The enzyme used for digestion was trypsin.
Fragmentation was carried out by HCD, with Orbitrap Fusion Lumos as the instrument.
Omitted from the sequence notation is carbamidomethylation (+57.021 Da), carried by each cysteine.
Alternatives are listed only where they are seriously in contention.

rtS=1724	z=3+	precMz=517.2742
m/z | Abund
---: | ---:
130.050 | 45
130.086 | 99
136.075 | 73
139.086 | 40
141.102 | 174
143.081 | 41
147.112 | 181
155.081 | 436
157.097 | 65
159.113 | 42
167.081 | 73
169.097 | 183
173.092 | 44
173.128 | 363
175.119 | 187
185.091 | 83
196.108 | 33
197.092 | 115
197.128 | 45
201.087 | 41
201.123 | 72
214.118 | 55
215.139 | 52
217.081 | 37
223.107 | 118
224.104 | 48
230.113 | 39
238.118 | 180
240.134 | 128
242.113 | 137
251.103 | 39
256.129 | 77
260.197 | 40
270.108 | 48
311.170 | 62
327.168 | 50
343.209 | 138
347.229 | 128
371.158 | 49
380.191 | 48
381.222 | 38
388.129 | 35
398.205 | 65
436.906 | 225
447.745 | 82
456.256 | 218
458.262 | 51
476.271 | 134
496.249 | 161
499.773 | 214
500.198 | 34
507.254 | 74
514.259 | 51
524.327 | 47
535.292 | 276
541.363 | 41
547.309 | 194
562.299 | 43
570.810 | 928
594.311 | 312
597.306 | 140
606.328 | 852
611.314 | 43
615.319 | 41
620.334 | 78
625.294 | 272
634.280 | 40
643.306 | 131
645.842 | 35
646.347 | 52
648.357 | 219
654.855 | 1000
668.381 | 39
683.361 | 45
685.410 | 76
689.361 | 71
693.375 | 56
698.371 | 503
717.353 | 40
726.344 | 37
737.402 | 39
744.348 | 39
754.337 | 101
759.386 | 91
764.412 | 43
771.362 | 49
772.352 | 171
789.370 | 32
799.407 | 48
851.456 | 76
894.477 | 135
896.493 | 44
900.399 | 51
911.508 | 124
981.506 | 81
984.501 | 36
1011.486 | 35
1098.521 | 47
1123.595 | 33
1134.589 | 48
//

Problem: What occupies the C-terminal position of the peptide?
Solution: Residue: arginine (R).

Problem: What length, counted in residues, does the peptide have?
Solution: Length: 16 residues.

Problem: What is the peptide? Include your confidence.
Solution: GPSPAAASPEGSPLRR
Probability correct: 99%
Not ruled out: none close

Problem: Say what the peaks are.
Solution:
- 175.119: y1 +R
- 685.410: y6
- 343.209: y6^2
- 911.508: y8 +PE
- 456.256: y8^2
- 499.773: y9^2 +S
- 535.292: y10^2 +A
- 570.810: y11^2 +A
- 606.328: y12^2 +A
- 654.855: y13^2 +P
- 436.906: y13^3
- 698.371: y14^2 +S
- 155.081: b2 +GP
- 242.113: b3 +S
- 524.327: y4-NH3
- 668.381: y6-NH3
- 894.477: y8-NH3
- 447.745: y8-NH3^2
- 981.506: y9-NH3
- 1123.595: y11-NH3
- 562.299: y11-NH3^2
- 646.347: y13-NH3^2
- 689.361: y14-H2O^2
- 224.104: b3-H2O
- 214.118: a3
- 141.102: internal PA-CO
- 143.081: internal AA
- 157.097: internal PS-CO
- 167.081: internal PS-H2O
- 169.097: internal PA
- 185.091: internal PS
- 230.113: internal AAS
- 238.118: internal SPA-H2O
- 240.134: internal PAA
- 256.129: internal SPA
- 311.170: internal PAAA
- 327.168: internal SPAA
- 371.158: internal SPEG
- 398.205: internal PAAAS